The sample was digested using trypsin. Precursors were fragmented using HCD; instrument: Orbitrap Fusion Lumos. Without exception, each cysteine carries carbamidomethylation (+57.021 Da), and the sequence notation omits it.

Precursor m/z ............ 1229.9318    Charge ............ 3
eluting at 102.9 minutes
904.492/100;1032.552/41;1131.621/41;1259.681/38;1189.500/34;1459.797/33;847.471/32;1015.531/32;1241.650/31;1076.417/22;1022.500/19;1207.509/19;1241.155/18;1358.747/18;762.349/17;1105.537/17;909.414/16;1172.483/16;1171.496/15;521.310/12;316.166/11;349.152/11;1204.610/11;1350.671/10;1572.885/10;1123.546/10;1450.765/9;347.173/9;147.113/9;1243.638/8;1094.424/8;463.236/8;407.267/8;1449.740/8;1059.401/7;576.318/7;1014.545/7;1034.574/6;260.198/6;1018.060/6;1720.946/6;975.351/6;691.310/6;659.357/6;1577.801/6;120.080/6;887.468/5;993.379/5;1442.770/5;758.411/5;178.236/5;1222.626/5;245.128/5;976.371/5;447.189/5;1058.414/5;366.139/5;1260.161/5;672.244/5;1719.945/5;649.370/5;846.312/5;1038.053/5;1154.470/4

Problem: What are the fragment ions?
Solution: y1 +K (147.113); y2 +I (260.198); y3 +F (407.267); y4 +N (521.310); y5 +Q (649.370); y7 +PT (847.471); y8 +G (904.492); y9 +Q (1032.552); y10 +V (1131.621); y11 +Q (1259.681); y12 +V (1358.747); y13 +T (1459.797); y14 +I (1572.885); y15 +F (1719.945); y18^2+ +PFA (1018.060); y22^2+ (1241.155); b3 +NSF (349.152); b5 +YC (672.244); b7 +SS (846.312); b8 +F (993.379); b9 +T (1094.424); b10 +I (1207.509); y8-NH3 (887.468); y9-H2O (1014.545); y9-NH3 (1015.531); y13-NH3 (1442.770); b9-H2O (1076.417); b10-H2O (1189.500); int(FP) (245.128); int(PFA) (316.166); int(PDSF) (447.189); int(FPFA) (463.236); int(PFAFI) (576.318); int(PDSFPF) (691.310); imm. F (120.080); y22^2+ isotope (1241.650); y15 isotope (1720.946)

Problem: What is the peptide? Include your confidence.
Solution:
  NSFYCSSFTIPDSFPFAFITVQVQGPTQNFIK - 99%